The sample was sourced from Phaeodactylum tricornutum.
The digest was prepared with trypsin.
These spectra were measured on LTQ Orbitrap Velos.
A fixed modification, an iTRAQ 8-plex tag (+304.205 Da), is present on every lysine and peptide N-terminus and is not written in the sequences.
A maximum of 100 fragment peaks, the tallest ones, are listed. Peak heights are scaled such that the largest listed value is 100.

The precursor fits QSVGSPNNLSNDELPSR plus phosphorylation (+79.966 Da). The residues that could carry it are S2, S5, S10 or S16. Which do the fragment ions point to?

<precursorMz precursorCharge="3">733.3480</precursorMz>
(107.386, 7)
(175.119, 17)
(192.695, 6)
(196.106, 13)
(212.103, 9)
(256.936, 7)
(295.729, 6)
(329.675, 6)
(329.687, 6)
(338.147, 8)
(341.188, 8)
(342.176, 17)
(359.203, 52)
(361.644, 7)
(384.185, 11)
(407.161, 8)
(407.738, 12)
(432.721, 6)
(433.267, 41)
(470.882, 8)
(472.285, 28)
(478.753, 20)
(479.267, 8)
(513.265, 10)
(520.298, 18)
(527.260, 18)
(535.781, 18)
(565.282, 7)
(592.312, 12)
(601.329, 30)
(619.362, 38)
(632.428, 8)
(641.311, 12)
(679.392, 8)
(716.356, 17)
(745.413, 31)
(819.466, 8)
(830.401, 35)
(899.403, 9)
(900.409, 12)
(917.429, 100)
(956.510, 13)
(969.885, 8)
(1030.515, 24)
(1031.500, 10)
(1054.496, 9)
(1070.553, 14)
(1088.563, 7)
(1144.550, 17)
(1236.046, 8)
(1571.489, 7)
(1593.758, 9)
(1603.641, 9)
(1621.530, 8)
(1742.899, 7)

The site of modification is S5; the peptide is QSVGS(ph)PNNLSNDELPSR. The ions b2 at 520.298 and b3 at 619.362 fit S5 and not S2. The ions y8 at 917.429, y9 at 1030.515 and y10 at 1144.550 fit S5 and not S10. Fits S5, not S16: y3 at 359.203, y7 at 830.401 and y8 at 917.429.

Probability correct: 0.99
Identified fragments:
175.119: y1
359.203: y3
472.285: y4
601.329: y5
716.356: y6
830.401: y7
917.429: y8
1030.515: y9
1144.550: y10
433.267: b1
520.298: b2
619.362: b3
1054.496: b7
341.188: y3-H2O
342.176: y3-NH3
900.409: y8-NH3
745.413: b5-H3PO4
956.510: b7-H3PO4
1070.553: b8-H3PO4
212.103: int. PN